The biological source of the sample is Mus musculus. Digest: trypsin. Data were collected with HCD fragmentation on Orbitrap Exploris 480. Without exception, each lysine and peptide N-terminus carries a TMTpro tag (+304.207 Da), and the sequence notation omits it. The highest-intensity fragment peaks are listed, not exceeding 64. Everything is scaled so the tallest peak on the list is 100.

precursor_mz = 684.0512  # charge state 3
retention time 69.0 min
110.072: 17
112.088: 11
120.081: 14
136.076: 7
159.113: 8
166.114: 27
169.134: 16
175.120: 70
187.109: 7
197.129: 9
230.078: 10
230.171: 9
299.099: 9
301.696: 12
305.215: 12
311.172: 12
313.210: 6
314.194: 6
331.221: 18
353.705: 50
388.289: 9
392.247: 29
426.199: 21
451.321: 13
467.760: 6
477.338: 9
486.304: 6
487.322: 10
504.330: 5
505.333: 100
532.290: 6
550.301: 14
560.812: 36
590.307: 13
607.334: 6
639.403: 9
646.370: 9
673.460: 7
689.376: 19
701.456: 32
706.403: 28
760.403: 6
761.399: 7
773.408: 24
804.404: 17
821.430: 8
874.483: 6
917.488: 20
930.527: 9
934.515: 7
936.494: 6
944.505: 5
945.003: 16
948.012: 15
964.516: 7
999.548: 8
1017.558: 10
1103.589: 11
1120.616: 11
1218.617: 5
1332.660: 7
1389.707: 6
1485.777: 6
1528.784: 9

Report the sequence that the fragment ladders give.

Given a precursor m/z of 684.0512 and a charge of 3+, the neutral mass equals 2049.132 Da.

Here is the y series, read from the C-terminus and starting from water plus a proton (19.018):
y1 175.120: +156.102 = R
y2 331.221: +156.101 = R
y4 607.334: +276.113 = perhaps E + F (order unknown)
y5 706.403: +99.069 = V
y6 821.430: +115.027 = D
y7 934.515: +113.085 = L/I
y9 1120.616: +186.101 = perhaps S + V (order unknown)
Gap between the last y ion and the whole peptide (MH+): 929.52 = an open gap

Start at 1.007 (a proton) and follow the b series from the N-terminus:
b1 392.247: +391.240 = S with the terminal +304.21
b2 505.333: +113.086 = L/I
b4 701.456: +196.123 = perhaps P + V (order unknown)
b6 930.527: +229.071 = perhaps D + N (order unknown)
b7 1017.558: +87.031 = S

Joining the ladders at b 1017.558 and y 934.515: 99.07 = V

Combined: SL[196.123 Da][229.071 Da]SVLDV[276.113 Da]RR. These steps give only the mass of each gap. Any L could be I.

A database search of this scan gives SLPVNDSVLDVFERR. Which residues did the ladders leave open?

The gap of 196.123 is PV, calculated 196.121.
The gap of 229.071 is ND, calculated 229.070.
The gap of 276.113 is FE, calculated 276.111.
Whole peptide: calculated 2049.118 Da, measured 2049.132.

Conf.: 0.99
Explained peaks: 505.33 (b_2) | 175.12 (y_1) | 353.71 (y_5 2+) | 560.81 (y_9 2+) | 701.46 (b_4) | 392.25 (b_1) | 706.40 (y_5) | 166.11 (y_2 2+) | 773.41 (y_13 2+) | 426.20 (PVND internal) | 917.49 (y_7-NH3) | 689.38 (y_5-NH3) | 331.22 (y_2) | 804.40 (y_6-NH3) | 169.13 (PV-CO internal) | 120.08 (Imm-F) | 590.31 (y_4-NH3) | 305.22 (intact tag) | 311.17 (PVN internal) | 112.09 (Imm-R-NH3) | 1120.62 (y_9) | 1103.59 (y_9-NH3) | 1017.56 (b_7) | 230.08 (ND internal) | 487.32 (b_2-H2O) | 197.13 (PV internal) | 1528.78 (y_13-NH3) | 930.53 (b_6) | 477.34 (a_2) | 999.55 (b_7-H2O) | 821.43 (y_6) | 159.11 (SV-CO internal) | 1332.66 (y_11-NH3) | 673.46 (a_4) | 187.11 (SV internal) | 934.52 (y_7) | 314.19 (y_2-NH3) | 532.29 (VFER internal) | 607.33 (y_4) | 467.76 (y_7 2+) | 313.21 (y_2-H2O) | 1218.62 (y_10-NH3)